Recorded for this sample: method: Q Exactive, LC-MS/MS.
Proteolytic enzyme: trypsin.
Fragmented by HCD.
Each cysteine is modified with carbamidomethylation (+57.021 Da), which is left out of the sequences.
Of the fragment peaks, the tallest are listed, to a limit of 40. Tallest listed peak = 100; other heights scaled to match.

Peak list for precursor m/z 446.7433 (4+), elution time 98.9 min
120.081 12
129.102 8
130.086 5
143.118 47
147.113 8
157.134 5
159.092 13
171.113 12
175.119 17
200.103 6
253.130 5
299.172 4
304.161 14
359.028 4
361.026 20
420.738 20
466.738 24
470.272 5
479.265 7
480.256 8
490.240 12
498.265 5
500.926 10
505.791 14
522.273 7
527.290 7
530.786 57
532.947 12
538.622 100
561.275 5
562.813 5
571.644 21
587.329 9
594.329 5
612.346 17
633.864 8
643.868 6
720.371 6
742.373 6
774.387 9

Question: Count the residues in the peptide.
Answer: Its length is 15 residues.

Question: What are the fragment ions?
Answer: 175.119: y1 +R, 304.161: y2 +E, 490.240: y3 +W, 561.275: y4 +A, 774.387: y6 +VN, 500.926: y12+++, 538.622: y13+++ +L, 571.644: y14+++ +V, 171.113: b2 +AV, 505.791: b9++, 612.346: b11++ +VN, 742.373: y12-NH3++, 143.118: a2, 159.092: imm(W)

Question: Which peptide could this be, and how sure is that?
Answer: AVLAVRREDVNAWER
ID confidence: secure, 99%
Not ruled out: none close

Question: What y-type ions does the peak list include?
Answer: y1, y2, y3, y4, y6, y12, y13 and y14.

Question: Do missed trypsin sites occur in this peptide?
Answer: The sequence shows 2: after R6 and R7.

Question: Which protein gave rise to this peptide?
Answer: Alpha-aminoadipic semialdehyde synthase, mitochondrial (AASS, Q9UDR5), residues 24 to 38.